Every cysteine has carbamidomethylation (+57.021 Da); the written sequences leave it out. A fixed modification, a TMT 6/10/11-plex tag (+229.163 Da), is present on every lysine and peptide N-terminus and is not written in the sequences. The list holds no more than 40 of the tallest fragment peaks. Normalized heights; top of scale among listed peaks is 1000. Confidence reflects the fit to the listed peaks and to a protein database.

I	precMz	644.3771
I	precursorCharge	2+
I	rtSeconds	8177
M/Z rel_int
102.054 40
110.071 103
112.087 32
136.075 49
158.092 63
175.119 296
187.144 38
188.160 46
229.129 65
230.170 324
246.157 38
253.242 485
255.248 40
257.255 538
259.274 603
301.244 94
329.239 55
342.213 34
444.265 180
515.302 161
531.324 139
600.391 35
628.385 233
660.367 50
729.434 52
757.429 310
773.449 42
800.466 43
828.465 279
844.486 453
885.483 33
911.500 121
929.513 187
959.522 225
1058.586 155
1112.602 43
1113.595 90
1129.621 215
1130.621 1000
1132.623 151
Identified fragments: 175.119 y1 +R | 246.157 y2 +A | 531.324 y5 +ATL | 660.367 y6 +E | 773.449 y7 +L | 844.486 y8 +A | 959.522 y9 +N[Deamidated] | 329.239 b1 +V | 444.265 b2 +N[Deamidated] | 515.302 b3 +A | 628.385 b4 +L | 757.429 b5 +E | 828.465 b6 +A | 929.513 b7 +T | 158.092 y1-NH3 | 229.129 y2-NH3 | 342.213 y3-NH3 | 911.500 b7-H2O | 301.244 a1 | 600.391 a4 | 729.434 a5 | 800.466 a6 | 102.054 imm E | 112.087 imm R-NH3 | 230.170 tag ion
Candidate sequences: {"VN[Deamidated]ALEATLAR": 0.99}
Mods: deamidation on N2 | Calculated monoisotopic mass: 1286.7397 Da | Precursor mass error: -0.0 ppm | Bond coverage: 9 of 9 | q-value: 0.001 | Protein match: Rootletin (MGAL_10B030738, A0A8B6DTX0) | Residues: 1451-1460 | Taxon: Mytilus galloprovincialis | Measured neutral mass: 1286.740 Da | Order not shown by the fragments: none

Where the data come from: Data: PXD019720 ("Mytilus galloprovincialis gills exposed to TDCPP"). The sample material stems from Mytilus galloprovincialis. Digestion protease: trypsin. The instrument used was LTQ Orbitrap Elite.